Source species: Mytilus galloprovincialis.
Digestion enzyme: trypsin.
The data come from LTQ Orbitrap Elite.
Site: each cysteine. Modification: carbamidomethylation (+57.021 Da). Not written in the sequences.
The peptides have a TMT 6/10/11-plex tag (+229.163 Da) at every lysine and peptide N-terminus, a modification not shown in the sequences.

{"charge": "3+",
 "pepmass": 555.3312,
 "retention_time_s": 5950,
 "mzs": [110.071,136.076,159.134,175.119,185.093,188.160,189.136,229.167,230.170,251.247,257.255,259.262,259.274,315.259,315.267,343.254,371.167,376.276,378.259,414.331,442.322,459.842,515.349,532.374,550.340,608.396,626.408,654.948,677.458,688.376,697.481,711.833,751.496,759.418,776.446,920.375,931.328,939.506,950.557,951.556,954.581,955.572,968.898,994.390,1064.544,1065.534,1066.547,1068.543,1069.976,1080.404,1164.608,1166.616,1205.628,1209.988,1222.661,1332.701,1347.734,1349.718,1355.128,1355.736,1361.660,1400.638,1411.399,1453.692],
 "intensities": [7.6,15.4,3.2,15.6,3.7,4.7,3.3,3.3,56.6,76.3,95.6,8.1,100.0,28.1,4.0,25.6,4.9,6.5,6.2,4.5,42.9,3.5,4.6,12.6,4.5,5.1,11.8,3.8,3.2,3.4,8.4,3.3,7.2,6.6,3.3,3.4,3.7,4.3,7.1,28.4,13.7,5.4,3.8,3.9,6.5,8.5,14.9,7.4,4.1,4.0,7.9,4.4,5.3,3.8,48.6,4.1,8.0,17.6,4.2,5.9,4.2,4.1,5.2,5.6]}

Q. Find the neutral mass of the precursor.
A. 1662.972 Da, i.e. (m/z − 1.00728) × 3.

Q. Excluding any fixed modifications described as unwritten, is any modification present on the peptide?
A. No modifications to list.

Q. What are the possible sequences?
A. IVPSVYEDKR
ID confidence: near certain

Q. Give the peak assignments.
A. 136.076 = imm Y, 175.119 = y1, 230.170 = intact tag, 315.259 = a1, 343.254 = b1, 414.331 = a2, 442.322 = b2, 515.349 = y2-NH3, 532.374 = y2, 608.396 = b4-H2O, 626.408 = b4, 759.418 = y4-NH3, 776.446 = y4, 939.506 = y5, 1205.628 = y8-NH3, 1222.661 = y8

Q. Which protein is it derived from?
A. Endoplasmic reticulum-Golgi intermediate compartment protein 1 (MGAL_10B013827, A0A8B6EDP9), residues 191 to 200.

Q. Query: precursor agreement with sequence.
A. The theoretical value, m/z 555.3310, yields a relative error of +0.4 ppm.

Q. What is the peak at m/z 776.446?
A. Ion y4 is the peak at m/z 776.446: the last 4 residues (EDKR), charge 1+.

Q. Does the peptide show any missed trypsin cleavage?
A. 1 missed, following K9.